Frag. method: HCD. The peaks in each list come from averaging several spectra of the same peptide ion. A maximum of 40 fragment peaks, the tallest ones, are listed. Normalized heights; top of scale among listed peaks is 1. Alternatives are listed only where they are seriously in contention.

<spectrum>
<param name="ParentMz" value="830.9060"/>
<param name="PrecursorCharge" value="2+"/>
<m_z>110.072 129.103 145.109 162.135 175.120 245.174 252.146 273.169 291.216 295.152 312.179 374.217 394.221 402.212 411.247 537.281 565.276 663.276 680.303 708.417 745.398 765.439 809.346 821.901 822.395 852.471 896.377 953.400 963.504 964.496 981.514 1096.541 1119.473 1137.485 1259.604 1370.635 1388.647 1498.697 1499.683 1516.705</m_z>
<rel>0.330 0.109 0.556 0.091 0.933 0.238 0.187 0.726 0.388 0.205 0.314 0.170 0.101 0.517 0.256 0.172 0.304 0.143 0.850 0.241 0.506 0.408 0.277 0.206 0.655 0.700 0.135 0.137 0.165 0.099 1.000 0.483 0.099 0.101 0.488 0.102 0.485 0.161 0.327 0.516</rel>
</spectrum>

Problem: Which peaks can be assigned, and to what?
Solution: 110.072 [immonium H]; 145.109 [intact tag]; 175.120 [y1]; 245.174 [a1]; 273.169 [b1]; 295.152 [y2-NH3]; 312.179 [y2]; 374.217 [a2]; 394.221 [y3-NH3]; 402.212 [b2]; 411.247 [y3]; 537.281 [a3]; 565.276 [b3]; 663.276 [b4-NH3]; 680.303 [b4]; 708.417 [y6]; 765.439 [y7]; 809.346 [b5]; 821.901 [precursor-H2O²⁺]; 822.395 [precursor-NH3²⁺]; 852.471 [y8]; 896.377 [b6]; 953.400 [b7]; 963.504 [y9-H2O]; 964.496 [y9-NH3]; 981.514 [y9]; 1096.541 [y10]; 1119.473 [b9-H2O]; 1137.485 [b9]; 1259.604 [y11]; 1370.635 [y12-H2O]; 1388.647 [y12]

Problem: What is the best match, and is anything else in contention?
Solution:
- (itraq4)-QEYDESGPSIVHR: 0.99

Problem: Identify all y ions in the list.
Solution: y1, y2, y3, y6, y7, y8, y9, y10, y11 and y12.

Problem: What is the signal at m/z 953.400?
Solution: The m/z 953.400 peak is b7, meaning the first 7 residues (QEYDESG), charge 1+.

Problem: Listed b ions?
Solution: b1, b2, b3, b4, b5, b6, b7 and b9.